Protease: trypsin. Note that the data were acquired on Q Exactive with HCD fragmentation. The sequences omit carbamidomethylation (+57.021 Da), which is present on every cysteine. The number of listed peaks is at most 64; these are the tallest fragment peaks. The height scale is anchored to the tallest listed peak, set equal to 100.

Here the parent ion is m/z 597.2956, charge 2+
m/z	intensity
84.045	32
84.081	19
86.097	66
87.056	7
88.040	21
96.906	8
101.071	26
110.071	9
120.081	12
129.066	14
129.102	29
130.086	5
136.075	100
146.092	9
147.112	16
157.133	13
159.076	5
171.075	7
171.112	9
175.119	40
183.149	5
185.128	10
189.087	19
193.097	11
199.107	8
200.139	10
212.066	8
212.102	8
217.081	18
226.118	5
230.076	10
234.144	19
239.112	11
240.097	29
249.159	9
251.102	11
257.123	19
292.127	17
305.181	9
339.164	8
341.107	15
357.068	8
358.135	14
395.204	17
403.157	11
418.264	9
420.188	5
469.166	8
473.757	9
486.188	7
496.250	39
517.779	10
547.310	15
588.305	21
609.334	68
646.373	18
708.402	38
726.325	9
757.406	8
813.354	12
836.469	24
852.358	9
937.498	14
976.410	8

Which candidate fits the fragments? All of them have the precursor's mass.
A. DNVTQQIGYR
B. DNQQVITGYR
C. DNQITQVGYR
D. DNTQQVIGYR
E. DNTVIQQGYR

It's B: DNQQVITGYR.

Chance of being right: 0.90
Fragment matches: immonium Q-NH3 at 84.05, immonium L/I at 86.10, immonium N at 87.06, a(1) at 88.04, immonium Q at 101.07, immonium Y at 136.08, int TG at 159.08, y(1) at 175.12, b(2)-H2O at 212.07, b(2) at 230.08, int QQ at 257.12, b(3)-NH3 at 341.11, b(3) at 358.14, y(3) at 395.20, b(4)-NH3 at 469.17, y(8)-H2O++ at 473.76, b(4) at 486.19, y(4) at 496.25, y(5) at 609.33, y(6) at 708.40